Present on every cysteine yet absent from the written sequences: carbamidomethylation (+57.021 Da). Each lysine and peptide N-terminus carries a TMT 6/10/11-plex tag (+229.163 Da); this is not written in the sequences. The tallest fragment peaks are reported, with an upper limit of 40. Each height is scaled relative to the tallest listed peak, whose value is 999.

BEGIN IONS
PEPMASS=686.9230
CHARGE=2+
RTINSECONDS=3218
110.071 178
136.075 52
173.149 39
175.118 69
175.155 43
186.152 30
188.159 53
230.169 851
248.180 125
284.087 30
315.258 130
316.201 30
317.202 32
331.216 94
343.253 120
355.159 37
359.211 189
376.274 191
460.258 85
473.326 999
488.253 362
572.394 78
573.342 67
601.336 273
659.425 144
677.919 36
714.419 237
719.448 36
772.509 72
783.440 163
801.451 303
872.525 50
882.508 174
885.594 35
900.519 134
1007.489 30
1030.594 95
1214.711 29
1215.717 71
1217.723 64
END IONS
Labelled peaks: 376.274 = y1 | 473.326 = y2 | 572.394 = y3 | 659.425 = y4 | 772.509 = y5 | 885.594 = y6 | 359.211 = b1 | 488.253 = b2 | 601.336 = b3 | 714.419 = b4 | 801.451 = b5 | 900.519 = b6 | 783.440 = b5-H2O | 882.508 = b6-H2O | 331.216 = a1 | 460.258 = a2 | 573.342 = a3 | 872.525 = a6 | 677.919 = parent-H2O++ | 230.169 = whole tag
Best candidate: EELLSVPK
Confidence: 0.99
Mods: only the fixed ones | Precursor error: -4.7 ppm | Explained intensity: 78% | Backbone bonds with an ion: 7 of 7 | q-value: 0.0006 | Measured neutral mass: 1371.831 Da | Order not fixed by the main ion series: none

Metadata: The sample is from Mus musculus. Proteins were digested with trypsin. The spectra come from Q Exactive Plus, and fragmentation was by HCD.